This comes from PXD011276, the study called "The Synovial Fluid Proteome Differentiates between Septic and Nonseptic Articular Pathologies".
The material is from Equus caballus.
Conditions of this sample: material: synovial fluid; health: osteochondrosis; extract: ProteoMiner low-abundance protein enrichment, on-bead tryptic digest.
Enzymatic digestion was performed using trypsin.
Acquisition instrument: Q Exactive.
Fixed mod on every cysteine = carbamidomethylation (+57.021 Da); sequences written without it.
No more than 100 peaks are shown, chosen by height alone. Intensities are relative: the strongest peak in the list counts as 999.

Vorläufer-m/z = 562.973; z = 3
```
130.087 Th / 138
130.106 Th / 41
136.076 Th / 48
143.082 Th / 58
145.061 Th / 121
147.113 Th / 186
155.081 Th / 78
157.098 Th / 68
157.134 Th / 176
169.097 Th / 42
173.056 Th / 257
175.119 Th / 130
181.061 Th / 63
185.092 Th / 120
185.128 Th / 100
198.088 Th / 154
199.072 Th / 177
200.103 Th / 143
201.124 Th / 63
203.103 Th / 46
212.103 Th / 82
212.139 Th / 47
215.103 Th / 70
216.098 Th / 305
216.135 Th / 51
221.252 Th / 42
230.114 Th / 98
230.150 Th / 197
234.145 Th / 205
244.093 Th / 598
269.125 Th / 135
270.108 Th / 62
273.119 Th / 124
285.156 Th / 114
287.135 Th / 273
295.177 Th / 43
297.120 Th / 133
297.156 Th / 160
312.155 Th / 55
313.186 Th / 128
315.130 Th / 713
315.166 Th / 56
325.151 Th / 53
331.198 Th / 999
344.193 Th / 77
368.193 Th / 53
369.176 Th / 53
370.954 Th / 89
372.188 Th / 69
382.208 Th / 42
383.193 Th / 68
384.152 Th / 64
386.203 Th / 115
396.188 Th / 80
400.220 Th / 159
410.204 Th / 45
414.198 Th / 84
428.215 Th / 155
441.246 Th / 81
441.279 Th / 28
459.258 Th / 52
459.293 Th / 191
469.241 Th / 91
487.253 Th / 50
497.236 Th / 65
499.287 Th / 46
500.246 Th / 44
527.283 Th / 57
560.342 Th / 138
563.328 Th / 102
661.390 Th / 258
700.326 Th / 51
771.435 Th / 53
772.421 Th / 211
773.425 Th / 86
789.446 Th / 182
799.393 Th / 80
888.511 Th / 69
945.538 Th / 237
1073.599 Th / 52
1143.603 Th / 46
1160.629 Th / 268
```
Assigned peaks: 331.198: y3, 315.130: internal N[Deamidated]GAA, 244.093: internal N[Deamidated]GA, 1160.629: y11, 661.390: y6, 945.538: y9, 772.421: y7-NH3, 234.145: y2, 230.150: y4²⁺, 459.293: y4, 147.113: y1, 789.446: y7, 400.220: internal AISQ, 200.103: internal GAA, 560.342: y5, 130.087: y1-NH3, 313.186: y3-H2O, 273.119: internal SQG, 386.203: a5, 285.156: internal QGV, 773.425: y7-NH3 iso1, 414.198: b5, 396.188: b5-H2O, 799.393: b9, 215.103: b2, 888.511: y8, 372.188: internal SQGV, 157.098: y3-H2O²⁺, 527.283: b6, 325.151: b4-H2O, 771.435: y7-H2O, 1073.599: y10, 459.258: internal QTTK, 216.135: y2-H2O, 1143.603: y11-NH3, 499.287: a6, 441.279: y4-H2O
Call: VN[Deamidated]GAAISQGVQTTKPSK [98%]
Modifications: deamidation on N2; Molecular formula: C71H123N21O26; Monoisotopic mass: 1685.8948 Da; Backbone bonds with an ion: 13 of 16; Source protein: Immmunoglobulin lambda light chain variable region (IGL, A0A0A1E6L5); Location: 174-190; Protein's organism: Equus caballus